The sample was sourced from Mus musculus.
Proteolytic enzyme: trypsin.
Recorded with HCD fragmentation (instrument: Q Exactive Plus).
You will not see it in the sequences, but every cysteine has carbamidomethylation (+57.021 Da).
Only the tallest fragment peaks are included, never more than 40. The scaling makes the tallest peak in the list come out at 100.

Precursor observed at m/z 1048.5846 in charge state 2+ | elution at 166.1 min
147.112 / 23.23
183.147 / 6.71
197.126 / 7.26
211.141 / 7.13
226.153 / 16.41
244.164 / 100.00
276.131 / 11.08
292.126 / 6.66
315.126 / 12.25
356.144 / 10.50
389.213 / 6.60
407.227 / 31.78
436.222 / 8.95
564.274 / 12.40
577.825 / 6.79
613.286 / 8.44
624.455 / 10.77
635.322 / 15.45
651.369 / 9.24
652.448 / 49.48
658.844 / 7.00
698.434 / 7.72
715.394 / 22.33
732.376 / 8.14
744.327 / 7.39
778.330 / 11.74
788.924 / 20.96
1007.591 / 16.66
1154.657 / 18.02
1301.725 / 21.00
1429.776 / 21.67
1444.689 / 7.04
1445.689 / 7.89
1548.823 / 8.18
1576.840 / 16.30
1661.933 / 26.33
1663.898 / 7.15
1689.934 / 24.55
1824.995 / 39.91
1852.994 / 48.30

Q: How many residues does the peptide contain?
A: 17 residues.

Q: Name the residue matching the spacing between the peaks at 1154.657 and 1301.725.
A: Here the gap is 147.068, a match for phenylalanine (F) with its residue mass of 147.068.

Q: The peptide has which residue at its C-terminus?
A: Lysine, K.

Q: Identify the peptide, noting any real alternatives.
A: VRLGLIPEEFFQFLYPK
Estimated probability: 99%

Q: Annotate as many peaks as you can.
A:
147.11	y1
244.16	y2
407.23	y3
1444.69	y11
652.45	b6
1007.59	b9
1154.66	b10
577.83	b10²⁺
1301.73	b11
651.37	b11²⁺
1429.78	b12
715.39	b12²⁺
1576.84	b13
788.92	b13²⁺
1689.93	b14
1852.99	b15
226.15	y2-H2O
624.46	a6
1661.93	a14
1825.00	a15
183.15	int(IP-CO)
211.14	int(IP)
276.13	int(FQ)
356.14	int(PEE)
1445.69	y11 M+1

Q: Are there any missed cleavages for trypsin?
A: 1 skipped, after R2.

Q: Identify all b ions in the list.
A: b6, b9, b10, b11, b12, b13, b14 and b15.

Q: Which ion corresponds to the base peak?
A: You are looking at y2 at m/z 244.164, which corresponds to the last 2 residues (PK), charge 1+.

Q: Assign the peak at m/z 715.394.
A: m/z 715.394 = b12²⁺; the first 12 residues (VRLGLIPEEFFQ), charge 2+.